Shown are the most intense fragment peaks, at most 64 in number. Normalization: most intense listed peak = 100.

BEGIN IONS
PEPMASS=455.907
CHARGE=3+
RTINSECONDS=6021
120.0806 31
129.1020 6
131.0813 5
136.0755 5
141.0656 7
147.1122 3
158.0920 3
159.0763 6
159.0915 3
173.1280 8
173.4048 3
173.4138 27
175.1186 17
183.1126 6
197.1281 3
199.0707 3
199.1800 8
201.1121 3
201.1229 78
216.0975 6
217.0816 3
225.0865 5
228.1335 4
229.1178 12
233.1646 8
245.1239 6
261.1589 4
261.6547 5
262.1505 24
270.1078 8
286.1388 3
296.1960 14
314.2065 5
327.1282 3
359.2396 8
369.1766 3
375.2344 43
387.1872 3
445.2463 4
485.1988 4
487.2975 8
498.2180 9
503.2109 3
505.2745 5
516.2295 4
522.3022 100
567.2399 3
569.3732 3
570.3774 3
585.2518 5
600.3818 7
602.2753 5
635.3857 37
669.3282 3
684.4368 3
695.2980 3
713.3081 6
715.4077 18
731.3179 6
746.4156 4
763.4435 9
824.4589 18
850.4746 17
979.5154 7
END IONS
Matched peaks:
175.12 → y1 +R
262.15 → y2 +S
375.23 → y3 +I
522.30 → y4 +F
261.65 → y4^2+
635.39 → y5 +I
763.44 → y6 +Q
850.47 → y7 +S
979.52 → y8 +E
229.12 → b2 +DL
286.14 → b3 +G
387.19 → b4 +T
516.23 → b5 +E
731.32 → b7 +SQ
158.09 → y1-NH3
245.12 → y2-NH3
505.27 → y4-NH3
746.42 → y6-NH3
369.18 → b4-H2O
498.22 → b5-H2O
585.25 → b6-H2O
713.31 → b7-H2O
201.12 → a2
131.08 → internal-GT-CO
141.07 → internal-GT-H2O
159.08 → internal-GT
199.07 → internal-ES-H2O
216.10 → internal-SQ
217.08 → internal-ES
233.16 → internal-IF-CO
261.16 → internal-IF
120.08 → imm(F)
Match: DLGTESQIFISR
Posterior probability: 99%
Other possibilities: none
Modifications: none; Calculated mass: 1364.6936 Da; Matched intensity: 70%; Bond coverage: 10 of 11; Source protein: Rab GDP dissociation inhibitor beta (GDI2, P50395); Organism: Homo sapiens; Neutral mass: 1364.699 Da; Order not fixed by the main ion series: D1-L2

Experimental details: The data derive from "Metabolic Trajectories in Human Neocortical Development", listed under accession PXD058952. The material is from Homo sapiens. Digestion of the proteins employed trypsin. The fragmentation method was HCD, and the measurements were made on Orbitrap Fusion.